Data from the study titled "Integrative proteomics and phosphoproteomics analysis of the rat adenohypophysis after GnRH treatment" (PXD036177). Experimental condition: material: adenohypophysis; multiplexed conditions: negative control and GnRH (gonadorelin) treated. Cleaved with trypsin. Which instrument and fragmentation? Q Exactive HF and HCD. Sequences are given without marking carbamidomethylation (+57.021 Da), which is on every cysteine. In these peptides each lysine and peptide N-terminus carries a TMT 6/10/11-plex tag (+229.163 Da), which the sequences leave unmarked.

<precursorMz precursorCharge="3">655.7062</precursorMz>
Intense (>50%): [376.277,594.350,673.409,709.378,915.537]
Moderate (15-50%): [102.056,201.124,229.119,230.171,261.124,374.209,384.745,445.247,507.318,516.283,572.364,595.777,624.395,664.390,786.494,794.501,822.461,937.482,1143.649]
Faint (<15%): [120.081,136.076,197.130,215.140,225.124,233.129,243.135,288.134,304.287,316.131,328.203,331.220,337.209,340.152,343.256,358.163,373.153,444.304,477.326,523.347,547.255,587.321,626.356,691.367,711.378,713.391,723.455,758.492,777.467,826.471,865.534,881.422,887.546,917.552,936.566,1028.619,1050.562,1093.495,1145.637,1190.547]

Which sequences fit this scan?
TLQTLEIDLDSMK
Confidence: almost certain

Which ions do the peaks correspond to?
102.056: immonium E
197.130: TL-18 internal
201.124: ID-28 internal
215.140: TL internal
225.124: LE-18 internal
229.119: ID internal
230.171: cleaved tag
243.135: LE internal
331.220: b1
340.152: EID-18 internal
358.163: EID internal
376.277: y1
444.304: b2
507.318: y2
572.364: b3
594.350: y3
673.409: b4
691.367: y4-18
709.378: y4
786.494: b5
822.461: y5
887.546: a6
915.537: b6
937.482: y6
1028.619: b7
1143.649: b8
Probably co-isolated: SISFIPPDGEFELMR/3 at m/z 656.35, with b4 664.390, y7 881.422, y9 1093.495, y10 1190.547